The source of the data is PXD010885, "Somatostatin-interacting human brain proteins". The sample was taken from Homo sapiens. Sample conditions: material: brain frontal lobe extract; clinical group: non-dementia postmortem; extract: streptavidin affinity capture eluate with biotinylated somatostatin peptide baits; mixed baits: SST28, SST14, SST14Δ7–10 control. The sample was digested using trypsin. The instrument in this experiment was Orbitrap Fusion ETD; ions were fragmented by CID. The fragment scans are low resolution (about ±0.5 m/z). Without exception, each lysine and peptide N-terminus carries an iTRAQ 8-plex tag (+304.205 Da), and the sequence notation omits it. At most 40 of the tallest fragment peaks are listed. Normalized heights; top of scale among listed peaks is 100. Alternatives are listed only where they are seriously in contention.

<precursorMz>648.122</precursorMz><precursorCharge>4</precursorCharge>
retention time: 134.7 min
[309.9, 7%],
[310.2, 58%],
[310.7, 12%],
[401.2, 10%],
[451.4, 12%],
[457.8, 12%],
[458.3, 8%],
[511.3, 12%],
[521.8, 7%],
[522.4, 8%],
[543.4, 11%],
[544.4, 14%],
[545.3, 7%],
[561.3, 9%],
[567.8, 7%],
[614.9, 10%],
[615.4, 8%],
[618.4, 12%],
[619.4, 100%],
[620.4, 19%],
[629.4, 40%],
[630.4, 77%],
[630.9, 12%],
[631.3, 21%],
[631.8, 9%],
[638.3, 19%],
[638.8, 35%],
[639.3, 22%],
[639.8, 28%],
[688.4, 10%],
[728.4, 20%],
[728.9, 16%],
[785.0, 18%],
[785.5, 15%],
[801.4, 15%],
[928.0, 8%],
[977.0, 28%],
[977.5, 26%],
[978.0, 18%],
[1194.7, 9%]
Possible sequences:
* SPAQILQWQVLSN(deam)TVPAK	likely, 80%
Neutral mass: 2588.459 Da
Peak annotations: y1 = 451.4 | y2 = 522.4 | y3 = 619.4 | y3²⁺ = 310.2 | y7²⁺ = 511.3 | y8²⁺ = 567.8 | b4 = 688.4 | b5 = 801.4 | b6²⁺ = 457.8 | b7²⁺ = 521.8 | b10²⁺ = 728.4 | b11²⁺ = 785.0 | b15-H2O²⁺ = 977.0 | y3 iso1 = 620.4